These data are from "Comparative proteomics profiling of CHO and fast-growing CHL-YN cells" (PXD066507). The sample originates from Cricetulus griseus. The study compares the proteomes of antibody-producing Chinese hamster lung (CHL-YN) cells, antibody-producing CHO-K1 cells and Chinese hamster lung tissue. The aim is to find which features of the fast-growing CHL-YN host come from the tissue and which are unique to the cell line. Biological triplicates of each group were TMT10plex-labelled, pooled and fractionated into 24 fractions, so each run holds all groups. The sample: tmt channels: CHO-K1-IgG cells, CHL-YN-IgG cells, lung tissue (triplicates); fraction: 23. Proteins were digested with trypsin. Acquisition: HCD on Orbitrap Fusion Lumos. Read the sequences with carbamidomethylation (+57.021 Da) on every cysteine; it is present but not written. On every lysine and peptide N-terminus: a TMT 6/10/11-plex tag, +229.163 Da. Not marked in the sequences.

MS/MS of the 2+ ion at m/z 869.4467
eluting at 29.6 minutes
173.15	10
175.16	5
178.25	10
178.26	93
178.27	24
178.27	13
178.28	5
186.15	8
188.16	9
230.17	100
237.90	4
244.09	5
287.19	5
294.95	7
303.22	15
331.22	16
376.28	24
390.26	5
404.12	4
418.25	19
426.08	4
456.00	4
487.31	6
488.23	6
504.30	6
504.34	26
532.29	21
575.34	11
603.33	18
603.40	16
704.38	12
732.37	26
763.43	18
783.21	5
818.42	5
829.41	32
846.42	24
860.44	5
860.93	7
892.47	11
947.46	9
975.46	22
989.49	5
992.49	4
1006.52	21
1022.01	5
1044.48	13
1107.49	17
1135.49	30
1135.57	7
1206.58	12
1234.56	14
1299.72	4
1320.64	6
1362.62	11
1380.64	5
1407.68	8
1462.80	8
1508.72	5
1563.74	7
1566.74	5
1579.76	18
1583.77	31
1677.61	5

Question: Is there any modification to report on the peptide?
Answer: No, none to report.

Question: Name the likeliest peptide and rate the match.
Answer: TSNAENECVQK [confident]

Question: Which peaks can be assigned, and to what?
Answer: 230.17 (intact tag); 244.09 (int(EN)); 303.22 (a1); 331.22 (b1); 376.28 (y1); 390.26 (a2); 404.12 (int(NEC)); 418.25 (b2); 487.31 (y2-NH3); 504.30 (a3); 504.34 (y2); 532.29 (b3); 575.34 (a4); 603.33 (b4); 603.40 (y3); 704.38 (a5); 732.37 (b5); 763.43 (y4); 818.42 (a6); 846.42 (b6); 860.44 (precursor-H2O++); 860.93 (precursor-NH3++); 892.47 (y5); 947.46 (a7); 975.46 (b7); 989.49 (y6-NH3); 1006.52 (y6); 1107.49 (a8); 1135.49 (b8); 1135.57 (y7); 1234.56 (b9); 1320.64 (y9); 1362.62 (b10); 1407.68 (y10)